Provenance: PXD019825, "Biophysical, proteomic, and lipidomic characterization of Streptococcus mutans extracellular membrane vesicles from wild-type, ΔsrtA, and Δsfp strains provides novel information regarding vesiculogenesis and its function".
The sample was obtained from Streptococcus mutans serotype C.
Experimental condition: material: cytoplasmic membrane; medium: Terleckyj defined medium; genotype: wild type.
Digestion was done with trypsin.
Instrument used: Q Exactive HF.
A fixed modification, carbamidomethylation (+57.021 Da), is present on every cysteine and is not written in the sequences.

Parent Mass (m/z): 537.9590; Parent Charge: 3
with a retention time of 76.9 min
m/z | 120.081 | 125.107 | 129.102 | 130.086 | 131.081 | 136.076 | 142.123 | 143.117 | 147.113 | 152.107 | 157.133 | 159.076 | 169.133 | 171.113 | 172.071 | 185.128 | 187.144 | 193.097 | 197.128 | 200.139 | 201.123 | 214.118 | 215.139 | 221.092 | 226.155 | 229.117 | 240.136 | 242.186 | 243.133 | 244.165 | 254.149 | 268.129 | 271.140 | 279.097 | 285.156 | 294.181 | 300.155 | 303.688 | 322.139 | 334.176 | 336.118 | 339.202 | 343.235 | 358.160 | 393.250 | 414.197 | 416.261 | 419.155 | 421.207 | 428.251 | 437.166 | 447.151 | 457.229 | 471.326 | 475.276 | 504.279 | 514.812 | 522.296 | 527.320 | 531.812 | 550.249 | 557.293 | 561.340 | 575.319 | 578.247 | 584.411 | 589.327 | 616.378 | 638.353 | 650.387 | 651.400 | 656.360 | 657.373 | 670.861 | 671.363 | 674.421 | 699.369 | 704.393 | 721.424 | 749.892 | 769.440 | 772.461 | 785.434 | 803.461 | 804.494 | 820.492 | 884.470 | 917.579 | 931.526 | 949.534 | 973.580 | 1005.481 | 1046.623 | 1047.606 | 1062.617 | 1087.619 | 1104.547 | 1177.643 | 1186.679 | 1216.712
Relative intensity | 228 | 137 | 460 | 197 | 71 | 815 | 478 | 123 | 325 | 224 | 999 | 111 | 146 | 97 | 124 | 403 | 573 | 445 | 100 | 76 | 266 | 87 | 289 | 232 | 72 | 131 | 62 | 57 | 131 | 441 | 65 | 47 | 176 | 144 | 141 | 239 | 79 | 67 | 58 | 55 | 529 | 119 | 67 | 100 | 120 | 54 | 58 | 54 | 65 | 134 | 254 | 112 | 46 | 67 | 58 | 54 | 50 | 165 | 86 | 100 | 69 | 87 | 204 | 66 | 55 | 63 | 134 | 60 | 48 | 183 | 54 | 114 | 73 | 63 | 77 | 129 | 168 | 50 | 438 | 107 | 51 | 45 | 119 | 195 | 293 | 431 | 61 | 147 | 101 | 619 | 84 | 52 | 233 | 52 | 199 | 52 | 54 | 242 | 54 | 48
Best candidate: LTGYDIEVAKEVFK [confident, 99%]
Mods: none
Chemical formula: C75H118N16O23
Precursor error: -0.3 ppm
Share of listed intensity explained: 62%
Bonds covered: 13 of 13
Precursor neutral mass: 1610.855 Da
Order taken from the database: none
Ion assignments:
120.081	imm. F
129.102	y1-H2O
130.086	y1-NH3
131.081	internal TG-CO
136.076	imm. Y
143.117	internal VA-CO
147.113	y1
159.076	internal TG
171.113	internal VA
187.144	a2
193.097	internal GY-CO
197.128	y3(2+)
200.139	internal AK
201.123	internal DI-CO
215.139	b2
221.092	internal GY
229.117	internal DI
243.133	internal IE
244.165	a3
254.149	b3-H2O
279.097	internal YD
294.181	y2
300.155	internal EVA
322.139	internal TGY
336.118	internal GYD
358.160	internal DIE
393.250	y3
428.251	internal EVAK
437.166	internal TGYD
457.229	internal DIEV
475.276	y8(2+)
504.279	y4-H2O
522.296	y4
531.812	y9(2+)
550.249	b5
589.327	y10(2+)
650.387	y5
670.861	y11(2+)
671.363	y11(2+) 13C
699.369	y12(2+)
704.393	y6-NH3
721.424	y6
749.892	y13(2+)
803.461	y7-NH3
820.492	y7
931.526	y8-H2O
949.534	y8
1062.617	y9
1177.643	y10